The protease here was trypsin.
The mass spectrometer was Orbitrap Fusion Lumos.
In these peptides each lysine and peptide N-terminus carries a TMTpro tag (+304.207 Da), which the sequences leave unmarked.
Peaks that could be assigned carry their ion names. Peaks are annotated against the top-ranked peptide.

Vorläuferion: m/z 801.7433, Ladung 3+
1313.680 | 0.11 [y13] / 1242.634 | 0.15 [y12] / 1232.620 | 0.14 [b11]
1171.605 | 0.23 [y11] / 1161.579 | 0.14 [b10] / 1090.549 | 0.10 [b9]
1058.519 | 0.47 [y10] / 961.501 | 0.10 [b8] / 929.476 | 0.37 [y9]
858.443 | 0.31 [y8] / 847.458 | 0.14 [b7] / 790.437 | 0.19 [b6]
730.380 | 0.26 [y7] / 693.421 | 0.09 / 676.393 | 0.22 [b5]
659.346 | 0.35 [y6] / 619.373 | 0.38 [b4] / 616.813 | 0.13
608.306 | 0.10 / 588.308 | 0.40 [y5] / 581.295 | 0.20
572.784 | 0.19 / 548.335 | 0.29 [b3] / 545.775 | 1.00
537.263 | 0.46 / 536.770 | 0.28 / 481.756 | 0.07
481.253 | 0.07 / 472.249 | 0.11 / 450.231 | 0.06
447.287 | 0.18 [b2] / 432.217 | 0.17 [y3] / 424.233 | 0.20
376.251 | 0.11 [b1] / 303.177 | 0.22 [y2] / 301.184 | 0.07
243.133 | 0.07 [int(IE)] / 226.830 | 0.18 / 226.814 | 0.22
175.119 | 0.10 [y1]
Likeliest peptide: AATAGNGNEAAIEAQAAGVEQR - almost certain, 99%
PTMs: only the fixed ones; Error: -1.2 ppm; Bond coverage: 20 of 21; Precursor neutral mass: 2402.208 Da